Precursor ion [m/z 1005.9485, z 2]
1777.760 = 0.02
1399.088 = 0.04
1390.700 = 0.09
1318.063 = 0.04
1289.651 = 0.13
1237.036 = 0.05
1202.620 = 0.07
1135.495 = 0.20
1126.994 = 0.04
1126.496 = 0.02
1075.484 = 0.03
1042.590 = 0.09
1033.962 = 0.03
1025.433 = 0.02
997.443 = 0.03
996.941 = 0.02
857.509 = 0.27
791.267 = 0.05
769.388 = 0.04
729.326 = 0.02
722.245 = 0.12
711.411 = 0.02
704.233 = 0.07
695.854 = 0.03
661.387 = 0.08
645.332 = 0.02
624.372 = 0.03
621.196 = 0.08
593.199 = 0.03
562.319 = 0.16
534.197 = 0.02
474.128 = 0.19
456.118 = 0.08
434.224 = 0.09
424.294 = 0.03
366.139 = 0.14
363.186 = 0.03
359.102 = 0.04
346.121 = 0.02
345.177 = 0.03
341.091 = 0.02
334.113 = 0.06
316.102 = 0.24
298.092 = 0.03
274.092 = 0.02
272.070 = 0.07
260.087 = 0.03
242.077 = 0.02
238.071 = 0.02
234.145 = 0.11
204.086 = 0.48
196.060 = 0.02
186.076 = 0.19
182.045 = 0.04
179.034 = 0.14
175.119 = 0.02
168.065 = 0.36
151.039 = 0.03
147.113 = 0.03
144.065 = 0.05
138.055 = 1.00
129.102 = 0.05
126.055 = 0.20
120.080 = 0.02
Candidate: C(pyrocam)AGSDFTSC(cam)GQPVVKAESK
Certainty: more likely than not, 70%
Observed mass: 2009.882 Da
Peak assignments:
1777.760 = 0.02 b(17)
1399.088 = 0.04 none
1390.700 = 0.09 y(13)
1318.063 = 0.04 none
1289.651 = 0.13 y(12)
1237.036 = 0.05 none
1202.620 = 0.07 y(11)
1135.495 = 0.20 none
1126.994 = 0.04 none
1126.496 = 0.02 none
1075.484 = 0.03 none
1042.590 = 0.09 y(10)
1033.962 = 0.03 none
1025.433 = 0.02 none
997.443 = 0.03 p-NH3^2
996.941 = 0.02 p-H2O^2
857.509 = 0.27 y(8)
791.267 = 0.05 b(8)-H2O
769.388 = 0.04 y(14)^2
729.326 = 0.02 none
722.245 = 0.12 b(7)
711.411 = 0.02 none
704.233 = 0.07 b(7)-H2O
695.854 = 0.03 y(13)^2
661.387 = 0.08 y(6)
645.332 = 0.02 y(12)^2
624.372 = 0.03 int PVVKAE
621.196 = 0.08 b(6)
593.199 = 0.03 a(6)
562.319 = 0.16 y(5)
534.197 = 0.02 none
474.128 = 0.19 b(5)
456.118 = 0.08 b(5)-H2O
434.224 = 0.09 y(4)
424.294 = 0.03 int PVVK
366.139 = 0.14 none
363.186 = 0.03 y(3)
359.102 = 0.04 b(4)
346.121 = 0.02 none
345.177 = 0.03 y(3)-H2O
341.091 = 0.02 b(4)-H2O
334.113 = 0.06 none
316.102 = 0.24 none
298.092 = 0.03 none
274.092 = 0.02 none
272.070 = 0.07 b(3)
260.087 = 0.03 int GSD
242.077 = 0.02 int GSD-H2O
238.071 = 0.02 none
234.145 = 0.11 y(2)
204.086 = 0.48 none
196.060 = 0.02 none
186.076 = 0.19 none
182.045 = 0.04 none
179.034 = 0.14 none
175.119 = 0.02 none
168.065 = 0.36 none
151.039 = 0.03 none
147.113 = 0.03 y(1)
144.065 = 0.05 none
138.055 = 1.00 none
129.102 = 0.05 y(1)-H2O
126.055 = 0.20 none
120.080 = 0.02 immonium F

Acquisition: The sample was sourced from Dicentrarchus labrax. Sample details: material: blood serum. The protease used was trypsin. The data come from Orbitrap Exploris 480.